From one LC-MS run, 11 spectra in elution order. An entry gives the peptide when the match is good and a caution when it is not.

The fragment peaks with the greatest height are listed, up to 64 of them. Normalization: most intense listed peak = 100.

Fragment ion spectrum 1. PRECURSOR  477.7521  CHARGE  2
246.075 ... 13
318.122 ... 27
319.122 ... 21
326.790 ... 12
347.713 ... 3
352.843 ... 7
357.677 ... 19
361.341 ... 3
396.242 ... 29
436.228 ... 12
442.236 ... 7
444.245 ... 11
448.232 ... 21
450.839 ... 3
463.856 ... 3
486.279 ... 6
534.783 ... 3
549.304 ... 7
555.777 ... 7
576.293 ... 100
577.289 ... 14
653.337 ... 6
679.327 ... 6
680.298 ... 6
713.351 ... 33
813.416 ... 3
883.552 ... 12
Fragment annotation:
m/z 318.122: y2-NH3
m/z 436.228: internal-AVHQ
m/z 442.236: y7^2+
m/z 448.232: y3
m/z 576.293: y4
m/z 713.351: y5
Interpretation: AAVHQLC[+57.0215]R
Probability: 0.95
Modified residues: carbamidomethylation on C7

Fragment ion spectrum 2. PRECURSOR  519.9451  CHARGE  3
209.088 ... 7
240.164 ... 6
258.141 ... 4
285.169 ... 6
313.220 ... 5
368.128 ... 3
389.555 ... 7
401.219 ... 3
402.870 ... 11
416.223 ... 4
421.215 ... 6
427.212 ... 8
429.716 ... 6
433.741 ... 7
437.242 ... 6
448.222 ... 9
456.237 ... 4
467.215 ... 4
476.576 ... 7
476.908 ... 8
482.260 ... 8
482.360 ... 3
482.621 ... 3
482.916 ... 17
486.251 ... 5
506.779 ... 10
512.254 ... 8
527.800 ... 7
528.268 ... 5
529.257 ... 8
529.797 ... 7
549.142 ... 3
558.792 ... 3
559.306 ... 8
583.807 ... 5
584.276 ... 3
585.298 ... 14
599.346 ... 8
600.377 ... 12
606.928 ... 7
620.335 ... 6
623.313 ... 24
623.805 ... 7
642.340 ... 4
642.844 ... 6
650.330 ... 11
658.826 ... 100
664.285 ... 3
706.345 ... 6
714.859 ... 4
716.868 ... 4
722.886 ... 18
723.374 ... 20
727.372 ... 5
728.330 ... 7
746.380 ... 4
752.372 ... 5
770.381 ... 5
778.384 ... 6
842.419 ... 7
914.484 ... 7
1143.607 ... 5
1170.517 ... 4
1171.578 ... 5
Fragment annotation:
m/z 258.141: y2-H2O
m/z 313.220: b3
m/z 437.242: y7^2+
m/z 486.251: y8-NH3^2+
m/z 558.792: y9^2+
m/z 623.313: y10^2+
m/z 658.826: y11^2+
m/z 722.886: y12^2+
Interpretation: IKAEQDRQIAEEK
Probability: 0.90
Modified residues: none

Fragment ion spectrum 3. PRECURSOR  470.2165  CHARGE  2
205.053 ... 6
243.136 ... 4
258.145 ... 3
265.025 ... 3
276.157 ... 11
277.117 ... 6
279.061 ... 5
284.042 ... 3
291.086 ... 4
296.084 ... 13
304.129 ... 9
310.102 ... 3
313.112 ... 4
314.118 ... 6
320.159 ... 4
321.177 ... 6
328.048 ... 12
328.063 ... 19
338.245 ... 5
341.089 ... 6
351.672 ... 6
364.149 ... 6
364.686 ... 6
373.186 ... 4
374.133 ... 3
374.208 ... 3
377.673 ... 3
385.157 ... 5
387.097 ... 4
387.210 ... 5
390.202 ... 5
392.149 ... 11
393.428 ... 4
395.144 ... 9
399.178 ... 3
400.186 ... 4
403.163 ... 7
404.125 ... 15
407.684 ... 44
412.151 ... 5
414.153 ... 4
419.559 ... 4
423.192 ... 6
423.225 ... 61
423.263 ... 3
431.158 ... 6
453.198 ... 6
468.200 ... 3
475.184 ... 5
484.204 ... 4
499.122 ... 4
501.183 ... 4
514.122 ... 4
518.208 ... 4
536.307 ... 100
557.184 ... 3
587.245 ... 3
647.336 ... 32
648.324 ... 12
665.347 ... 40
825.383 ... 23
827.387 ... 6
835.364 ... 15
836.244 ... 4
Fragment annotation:
m/z 243.136: internal-EL
m/z 258.145: y2-H2O
m/z 276.157: y2
m/z 277.117: internal-FE
m/z 385.157: internal-C[+57.0215]EL-H2O
m/z 387.097: b3-NH3
m/z 390.202: internal-ELF
m/z 403.163: internal-C[+57.0215]EL
m/z 404.125: b3
m/z 423.225: y3
m/z 536.307: y4
m/z 647.336: y5-H2O
m/z 648.324: y5-NH3
m/z 665.347: y5
m/z 825.383: y6
Interpretation: NC[+57.0215]ELFEK
Probability: 0.99
Modified residues: carbamidomethylation on C2

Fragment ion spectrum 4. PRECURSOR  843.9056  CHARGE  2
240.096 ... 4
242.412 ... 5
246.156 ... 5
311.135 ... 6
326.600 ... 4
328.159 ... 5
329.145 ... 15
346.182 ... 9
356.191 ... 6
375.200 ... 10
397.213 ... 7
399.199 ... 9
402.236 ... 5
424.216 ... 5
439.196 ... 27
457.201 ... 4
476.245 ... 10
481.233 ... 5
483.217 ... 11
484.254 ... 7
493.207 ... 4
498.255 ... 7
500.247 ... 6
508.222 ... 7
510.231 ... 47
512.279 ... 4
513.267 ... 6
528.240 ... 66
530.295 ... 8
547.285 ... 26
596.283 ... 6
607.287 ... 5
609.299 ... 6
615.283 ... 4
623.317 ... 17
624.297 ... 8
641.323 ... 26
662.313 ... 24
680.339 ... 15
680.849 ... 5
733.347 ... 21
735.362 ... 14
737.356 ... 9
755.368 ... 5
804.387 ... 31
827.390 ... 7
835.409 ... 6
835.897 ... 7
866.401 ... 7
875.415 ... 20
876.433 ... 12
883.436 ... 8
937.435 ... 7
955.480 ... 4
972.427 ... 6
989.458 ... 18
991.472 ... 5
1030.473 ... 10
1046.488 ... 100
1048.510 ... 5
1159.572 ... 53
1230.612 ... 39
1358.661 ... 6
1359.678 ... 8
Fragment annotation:
m/z 246.156: y2
m/z 311.135: b3-H2O
m/z 328.159: internal-AQQ
m/z 329.145: b3
m/z 356.191: internal-ALGN
m/z 375.200: y3
m/z 399.199: internal-AQQA
m/z 439.196: b4-H2O
m/z 457.201: b4
m/z 476.245: y4
m/z 500.247: a5
m/z 510.231: b5-H2O
m/z 528.240: b5
m/z 547.285: y5
m/z 607.287: y13-NH3^2+
m/z 623.317: b6-H2O
m/z 624.297: b6-NH3
m/z 641.323: b6
m/z 662.313: y6
m/z 680.339: b7-H2O
m/z 733.347: y7
m/z 735.362: y15-NH3^2+
m/z 804.387: y8
m/z 835.409: precursor-NH3^2+
m/z 866.401: b9-NH3
m/z 875.415: y9
m/z 883.436: b9
m/z 937.435: b10-NH3
m/z 972.427: y10-NH3
m/z 989.458: y10
m/z 1046.488: y11
m/z 1159.572: y12
m/z 1230.612: y13
m/z 1358.661: y14
Interpretation: EAQQALGNAAADATEAR
Probability: 0.99
Modified residues: none

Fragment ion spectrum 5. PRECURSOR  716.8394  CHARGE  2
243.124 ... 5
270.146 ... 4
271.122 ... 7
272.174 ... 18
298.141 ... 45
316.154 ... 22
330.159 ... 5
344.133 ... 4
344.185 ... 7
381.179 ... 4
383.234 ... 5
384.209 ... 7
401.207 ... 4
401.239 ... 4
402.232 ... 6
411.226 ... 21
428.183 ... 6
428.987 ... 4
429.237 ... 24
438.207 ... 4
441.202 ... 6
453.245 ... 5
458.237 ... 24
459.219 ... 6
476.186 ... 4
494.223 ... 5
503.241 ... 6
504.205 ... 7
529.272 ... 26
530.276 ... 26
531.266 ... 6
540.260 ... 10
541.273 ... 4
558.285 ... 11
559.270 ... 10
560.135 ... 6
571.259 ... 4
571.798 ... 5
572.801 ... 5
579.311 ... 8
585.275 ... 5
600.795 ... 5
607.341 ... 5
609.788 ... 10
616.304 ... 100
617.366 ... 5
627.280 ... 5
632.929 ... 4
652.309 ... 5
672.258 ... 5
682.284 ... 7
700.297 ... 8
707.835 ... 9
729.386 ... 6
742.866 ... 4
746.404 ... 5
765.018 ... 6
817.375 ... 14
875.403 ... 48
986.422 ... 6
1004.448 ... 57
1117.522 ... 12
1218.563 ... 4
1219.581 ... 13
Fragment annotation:
m/z 272.174: y2
m/z 298.141: b3-H2O
m/z 316.154: b3
m/z 401.207: y3
m/z 401.239: a4
m/z 411.226: b4-H2O
m/z 429.237: b4
m/z 438.207: y8^2+
m/z 441.202: y4-NH3
m/z 458.237: y4
m/z 494.223: y9-NH3^2+
m/z 529.272: y5
m/z 540.260: b5-H2O
m/z 558.285: b5
m/z 559.270: y10^2+
m/z 600.795: y11-H2O^2+
m/z 609.788: y11^2+
m/z 616.304: y6
m/z 700.297: b6-H2O
m/z 707.835: precursor-H2O^2+
m/z 817.375: b7
m/z 875.403: y8
m/z 986.422: y9-H2O
m/z 1004.448: y9
m/z 1117.522: y10
m/z 1218.563: y11
Interpretation: DVTLEC[+57.0215]VSAGEPR
Probability: 0.99
Modified residues: carbamidomethylation on C6

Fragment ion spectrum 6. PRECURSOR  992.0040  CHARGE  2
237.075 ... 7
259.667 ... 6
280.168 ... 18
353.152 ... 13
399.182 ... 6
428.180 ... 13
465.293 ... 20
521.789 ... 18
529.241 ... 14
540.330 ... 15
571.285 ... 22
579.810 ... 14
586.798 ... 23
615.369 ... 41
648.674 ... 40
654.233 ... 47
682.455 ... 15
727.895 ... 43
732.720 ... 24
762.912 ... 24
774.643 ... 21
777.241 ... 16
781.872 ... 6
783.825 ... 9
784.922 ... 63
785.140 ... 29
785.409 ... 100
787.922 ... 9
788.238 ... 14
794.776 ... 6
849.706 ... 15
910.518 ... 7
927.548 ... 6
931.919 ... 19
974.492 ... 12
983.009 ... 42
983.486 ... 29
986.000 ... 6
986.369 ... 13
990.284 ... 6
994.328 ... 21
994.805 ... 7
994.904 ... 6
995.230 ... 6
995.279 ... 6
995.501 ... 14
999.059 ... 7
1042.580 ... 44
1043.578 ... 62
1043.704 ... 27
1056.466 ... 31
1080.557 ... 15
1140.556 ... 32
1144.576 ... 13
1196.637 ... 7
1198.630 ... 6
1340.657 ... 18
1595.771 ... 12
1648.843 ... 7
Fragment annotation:
m/z 428.180: internal-DNPT
m/z 521.789: y10^2+
m/z 529.241: b4
m/z 615.369: y6
m/z 727.895: y14^2+
m/z 784.922: y15^2+
m/z 910.518: y9-NH3
m/z 927.548: y9
m/z 983.009: precursor-H2O^2+
m/z 983.486: precursor-NH3^2+
m/z 1042.580: y10
m/z 1056.466: b9
m/z 1140.556: y11-NH3
Interpretation: WIDNPTVDDRGVGQAAIR
Probability: 0.90
Modified residues: none

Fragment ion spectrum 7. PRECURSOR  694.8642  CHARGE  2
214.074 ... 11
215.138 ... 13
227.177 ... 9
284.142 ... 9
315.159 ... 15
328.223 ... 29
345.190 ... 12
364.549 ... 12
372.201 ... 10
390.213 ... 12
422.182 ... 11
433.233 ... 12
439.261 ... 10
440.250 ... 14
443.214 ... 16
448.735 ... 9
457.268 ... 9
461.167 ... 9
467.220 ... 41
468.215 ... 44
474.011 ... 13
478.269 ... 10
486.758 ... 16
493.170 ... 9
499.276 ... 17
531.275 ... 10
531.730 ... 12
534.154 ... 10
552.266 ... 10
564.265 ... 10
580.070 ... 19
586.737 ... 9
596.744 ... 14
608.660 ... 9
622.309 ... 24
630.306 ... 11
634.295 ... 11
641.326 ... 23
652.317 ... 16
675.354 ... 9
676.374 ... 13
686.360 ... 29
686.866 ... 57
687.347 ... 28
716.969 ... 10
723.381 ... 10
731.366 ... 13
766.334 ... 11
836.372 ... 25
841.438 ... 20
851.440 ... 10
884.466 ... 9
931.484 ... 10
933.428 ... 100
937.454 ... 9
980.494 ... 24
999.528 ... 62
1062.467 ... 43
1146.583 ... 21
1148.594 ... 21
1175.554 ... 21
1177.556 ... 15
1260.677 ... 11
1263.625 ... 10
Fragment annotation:
m/z 372.201: b3-H2O
m/z 390.213: b3
m/z 478.269: y4
m/z 622.309: y11-NH3^2+
m/z 641.326: y5
m/z 686.360: precursor-NH3^2+
m/z 731.366: b7-NH3
m/z 841.438: y7
m/z 980.494: b9-H2O
m/z 999.528: y9
m/z 1146.583: y10
Interpretation: KNFGTSLYSMIK
Probability: 0.90
Modified residues: none

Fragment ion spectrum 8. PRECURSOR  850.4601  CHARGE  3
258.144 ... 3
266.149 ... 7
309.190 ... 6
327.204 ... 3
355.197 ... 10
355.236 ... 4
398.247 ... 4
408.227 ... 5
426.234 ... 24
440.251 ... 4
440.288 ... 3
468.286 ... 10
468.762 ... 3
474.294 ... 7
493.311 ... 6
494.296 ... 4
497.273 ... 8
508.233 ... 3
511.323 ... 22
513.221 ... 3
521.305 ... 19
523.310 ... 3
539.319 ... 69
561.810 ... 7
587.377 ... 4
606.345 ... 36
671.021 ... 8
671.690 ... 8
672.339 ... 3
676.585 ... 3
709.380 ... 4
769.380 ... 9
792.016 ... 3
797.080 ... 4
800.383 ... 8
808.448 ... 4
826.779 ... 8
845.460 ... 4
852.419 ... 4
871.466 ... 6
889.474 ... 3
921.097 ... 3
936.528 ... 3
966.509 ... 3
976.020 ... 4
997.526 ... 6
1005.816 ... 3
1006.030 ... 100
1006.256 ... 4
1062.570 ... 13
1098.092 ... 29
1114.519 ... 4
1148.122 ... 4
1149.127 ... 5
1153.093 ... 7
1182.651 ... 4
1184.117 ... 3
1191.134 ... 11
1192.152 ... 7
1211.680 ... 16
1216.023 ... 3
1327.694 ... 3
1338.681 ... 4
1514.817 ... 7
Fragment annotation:
m/z 258.144: internal-SVA
m/z 327.204: a4
m/z 355.197: b4
m/z 408.227: b5-H2O
m/z 426.234: b5
m/z 468.286: internal-PSVAL
m/z 474.294: y4
m/z 497.273: internal-PTAQV
m/z 511.323: a6
m/z 521.305: b6-H2O
m/z 539.319: b6
m/z 587.377: y5
m/z 606.345: y11^2+
m/z 808.448: b9
m/z 826.779: y24^3+
m/z 871.466: y16^2+
m/z 936.528: b10
m/z 997.526: y19-NH3^2+
m/z 1006.030: y19^2+
m/z 1062.570: y20^2+
m/z 1098.092: y21^2+
m/z 1191.134: y23^2+
m/z 1211.680: y11
m/z 1338.681: b14
Interpretation: APSVALPTAQVSTDPGHFSVLLDVK
Probability: 0.90
Modified residues: none

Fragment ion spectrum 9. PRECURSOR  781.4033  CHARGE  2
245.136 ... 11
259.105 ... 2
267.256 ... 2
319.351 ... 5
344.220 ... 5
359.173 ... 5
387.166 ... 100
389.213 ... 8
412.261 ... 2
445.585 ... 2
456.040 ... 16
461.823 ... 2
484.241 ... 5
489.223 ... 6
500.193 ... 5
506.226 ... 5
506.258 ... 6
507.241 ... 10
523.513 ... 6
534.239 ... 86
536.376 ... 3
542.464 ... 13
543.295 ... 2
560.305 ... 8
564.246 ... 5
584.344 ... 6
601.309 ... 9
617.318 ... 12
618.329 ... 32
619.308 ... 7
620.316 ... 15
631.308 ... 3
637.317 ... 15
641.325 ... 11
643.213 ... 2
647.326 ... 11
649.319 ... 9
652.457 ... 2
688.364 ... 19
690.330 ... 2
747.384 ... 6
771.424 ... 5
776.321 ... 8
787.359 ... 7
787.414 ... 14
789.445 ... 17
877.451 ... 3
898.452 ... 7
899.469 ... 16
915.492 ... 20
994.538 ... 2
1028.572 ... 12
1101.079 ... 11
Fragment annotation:
m/z 259.105: b2
m/z 359.173: a3
m/z 387.166: b3
m/z 534.239: b4
m/z 560.305: y5
m/z 617.318: y6
m/z 647.326: b5
m/z 688.364: y7
m/z 898.452: y9-NH3
m/z 915.492: y9
m/z 1028.572: y10
Interpretation: [-17.0265]-QFQFIQVAGQLGDK
Probability: 0.99
Modified residues: cyclisation to pyroglutamate on the N-terminus

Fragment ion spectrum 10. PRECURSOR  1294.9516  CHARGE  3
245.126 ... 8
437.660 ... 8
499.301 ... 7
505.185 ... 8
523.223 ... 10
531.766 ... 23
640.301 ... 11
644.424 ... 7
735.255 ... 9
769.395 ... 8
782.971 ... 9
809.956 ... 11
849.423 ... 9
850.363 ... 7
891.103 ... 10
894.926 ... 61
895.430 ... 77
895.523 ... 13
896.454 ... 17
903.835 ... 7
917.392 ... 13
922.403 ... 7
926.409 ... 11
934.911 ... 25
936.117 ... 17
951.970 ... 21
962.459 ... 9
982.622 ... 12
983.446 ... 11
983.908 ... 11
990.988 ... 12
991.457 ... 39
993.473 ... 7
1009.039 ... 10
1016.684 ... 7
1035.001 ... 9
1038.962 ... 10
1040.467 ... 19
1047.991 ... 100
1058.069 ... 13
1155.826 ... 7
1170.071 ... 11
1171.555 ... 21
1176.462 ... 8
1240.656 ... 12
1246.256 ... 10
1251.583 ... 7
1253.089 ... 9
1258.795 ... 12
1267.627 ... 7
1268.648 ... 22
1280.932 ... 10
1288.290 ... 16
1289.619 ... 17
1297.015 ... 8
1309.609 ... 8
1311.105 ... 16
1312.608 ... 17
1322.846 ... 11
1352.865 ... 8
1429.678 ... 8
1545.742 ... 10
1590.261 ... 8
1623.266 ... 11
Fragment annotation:
m/z 640.301: y5
m/z 894.926: y15^2+
m/z 895.430: y15^2+ iso1
m/z 926.409: b17-NH3^2+
m/z 934.911: b17^2+
m/z 991.457: b18^2+
m/z 1047.991: b19^2+
m/z 1170.071: b21^2+
m/z 1251.583: b22^2+
Interpretation: NMEEPIALHEMDTSNGVLLPFYDPDTSIIYLC[+57.0215]GK
Probability: 0.60

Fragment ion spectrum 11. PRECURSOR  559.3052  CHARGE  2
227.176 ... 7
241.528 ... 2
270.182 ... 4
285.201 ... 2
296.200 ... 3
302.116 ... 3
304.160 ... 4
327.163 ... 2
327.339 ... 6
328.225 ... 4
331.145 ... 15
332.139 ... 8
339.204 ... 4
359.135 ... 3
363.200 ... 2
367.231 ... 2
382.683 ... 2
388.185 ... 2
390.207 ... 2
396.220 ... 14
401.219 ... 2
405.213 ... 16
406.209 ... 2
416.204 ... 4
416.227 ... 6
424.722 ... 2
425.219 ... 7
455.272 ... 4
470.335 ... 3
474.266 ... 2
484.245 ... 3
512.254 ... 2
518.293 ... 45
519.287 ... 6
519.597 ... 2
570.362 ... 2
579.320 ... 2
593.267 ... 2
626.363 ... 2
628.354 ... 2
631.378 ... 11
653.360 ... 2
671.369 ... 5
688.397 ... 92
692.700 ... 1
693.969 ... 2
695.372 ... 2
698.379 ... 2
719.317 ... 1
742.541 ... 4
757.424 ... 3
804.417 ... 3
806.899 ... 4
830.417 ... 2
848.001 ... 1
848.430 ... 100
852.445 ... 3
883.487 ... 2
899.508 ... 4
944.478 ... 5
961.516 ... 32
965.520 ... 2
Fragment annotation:
m/z 304.160: y2
m/z 388.185: y3-NH3
m/z 405.213: y3
m/z 416.204: y7-NH3^2+
m/z 424.722: y7^2+
m/z 626.363: b5
m/z 830.417: y7-H2O
m/z 848.430: y7
m/z 944.478: y8-NH3
m/z 961.516: y8
Interpretation: RLAERSTER
Probability: 0.30

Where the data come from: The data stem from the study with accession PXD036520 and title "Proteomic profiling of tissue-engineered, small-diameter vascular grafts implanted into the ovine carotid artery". The sample was obtained from Ovis aries. Protease used: trypsin. The instrument used was timsTOF Pro.